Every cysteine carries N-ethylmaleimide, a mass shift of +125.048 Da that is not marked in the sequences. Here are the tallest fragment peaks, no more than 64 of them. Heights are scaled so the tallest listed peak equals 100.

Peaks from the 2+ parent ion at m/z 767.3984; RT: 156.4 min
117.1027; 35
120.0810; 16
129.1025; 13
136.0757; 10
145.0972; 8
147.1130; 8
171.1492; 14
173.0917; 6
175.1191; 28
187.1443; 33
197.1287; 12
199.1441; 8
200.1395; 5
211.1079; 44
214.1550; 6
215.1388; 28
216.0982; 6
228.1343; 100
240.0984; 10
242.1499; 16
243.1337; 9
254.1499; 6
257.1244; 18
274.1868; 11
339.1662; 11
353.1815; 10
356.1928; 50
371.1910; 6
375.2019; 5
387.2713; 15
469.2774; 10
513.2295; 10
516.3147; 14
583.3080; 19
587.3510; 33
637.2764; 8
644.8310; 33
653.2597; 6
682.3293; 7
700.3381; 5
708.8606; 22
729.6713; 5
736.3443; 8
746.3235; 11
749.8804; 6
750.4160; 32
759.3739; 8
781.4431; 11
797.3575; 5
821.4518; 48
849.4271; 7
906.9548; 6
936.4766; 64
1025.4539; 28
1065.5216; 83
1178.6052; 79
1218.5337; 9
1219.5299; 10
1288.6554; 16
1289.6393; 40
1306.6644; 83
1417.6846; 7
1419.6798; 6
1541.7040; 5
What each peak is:
- 228.1343: b2
- 1306.6644: y11
- 1065.5216: y9
- 1178.6052: y10
- 936.4766: y8
- 356.1928: b3
- 821.4518: y7
- 211.1079: b2-NH3
- 1289.6393: y11-NH3
- 587.3510: y5
- 644.8310: y11-H2O²⁺
- 750.4160: y6
- 175.1191: y1
- 215.1388: internal LE-CO
- 708.8606: y12-H2O²⁺
- 257.1244: internal QQ
- 242.1499: internal QL
- 1288.6554: y11-H2O
- 387.2713: y3
- 516.3147: y4
- 339.1662: b3-NH3
- 274.1868: y2
- 353.1815: internal QLE-H2O
- 136.0757: immonium Y
- 469.2774: b4
- 243.1337: internal LE
- 1417.6846: y12-NH3
- 214.1550: internal QL-CO
- 371.1910: internal QLE
- 200.1395: a2
ID: VQQLEDAYAELVR, probability 99%
Elemental formula: C67H108N18O23; Calculated mass: 1532.7835 Da; Precursor error: -0.8 ppm; Matched intensity: 72%; Backbone bonds with an ion: 11 of 12; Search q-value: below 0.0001
Apparently also in the isolation window: VVPKEEVPPPTVPMDYSWAR [z=3] - b2 199.1441, y5 682.3293, b7 781.4431, y6 797.3575, y8 1025.4539, y12 1419.6798

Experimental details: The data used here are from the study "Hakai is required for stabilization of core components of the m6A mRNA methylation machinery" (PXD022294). In terms of species, the sample is from Drosophila melanogaster. The sample: strain: S2R+; material: cells; genotype: control knockdown (lacZ dsRNA). Proteins were digested with trypsin. The spectra come from Q Exactive Plus, and fragmentation was by HCD.